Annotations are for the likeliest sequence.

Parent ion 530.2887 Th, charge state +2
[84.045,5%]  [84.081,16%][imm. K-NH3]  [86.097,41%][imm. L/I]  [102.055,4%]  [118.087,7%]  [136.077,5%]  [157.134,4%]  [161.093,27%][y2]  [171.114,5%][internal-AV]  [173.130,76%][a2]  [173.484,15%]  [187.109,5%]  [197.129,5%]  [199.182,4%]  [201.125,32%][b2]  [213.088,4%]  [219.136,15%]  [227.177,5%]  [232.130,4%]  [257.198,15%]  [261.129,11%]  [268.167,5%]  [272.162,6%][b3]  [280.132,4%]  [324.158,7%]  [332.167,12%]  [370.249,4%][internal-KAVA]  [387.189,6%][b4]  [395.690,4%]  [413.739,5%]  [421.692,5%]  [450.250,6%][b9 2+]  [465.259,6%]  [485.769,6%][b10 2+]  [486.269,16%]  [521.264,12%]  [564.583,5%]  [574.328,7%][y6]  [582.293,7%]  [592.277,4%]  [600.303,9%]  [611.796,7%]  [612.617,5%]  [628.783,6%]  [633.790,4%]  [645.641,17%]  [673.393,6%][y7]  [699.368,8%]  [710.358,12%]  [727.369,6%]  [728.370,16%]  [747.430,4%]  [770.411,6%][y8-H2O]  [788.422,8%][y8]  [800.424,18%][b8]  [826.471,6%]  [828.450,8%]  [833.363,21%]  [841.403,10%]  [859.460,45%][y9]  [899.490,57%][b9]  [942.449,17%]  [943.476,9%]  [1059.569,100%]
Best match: SLADVDKAVAA (prob. 0.99)
Elemental formula: C45H78N12O17 | Precursor error: +1.9 ppm | Intensity explained: 44% | Backbone bonds with an ion: 7 of 10 | Protein: Mitochondrial 10-formyltetrahydrofolate dehydrogenase (ALDH1L2, Q3SY69) | Organism: Homo sapiens | Measured neutral mass: 1058.563 Da | Residues whose order the peaks leave open: S1-L2, D6-A8

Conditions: Sample species: Homo sapiens. The sample: run type: fraction series; strain: SK-N-MC expressing HLA-A*02:01; material: cells; health: Ewing sarcoma; treatment: untreated; extract: HLA class I peptides (bb7.2 immunoprecipitation); fraction: 5. Proteolytic digestion was not part of the sample preparation. The peptides were measured on Orbitrap Fusion.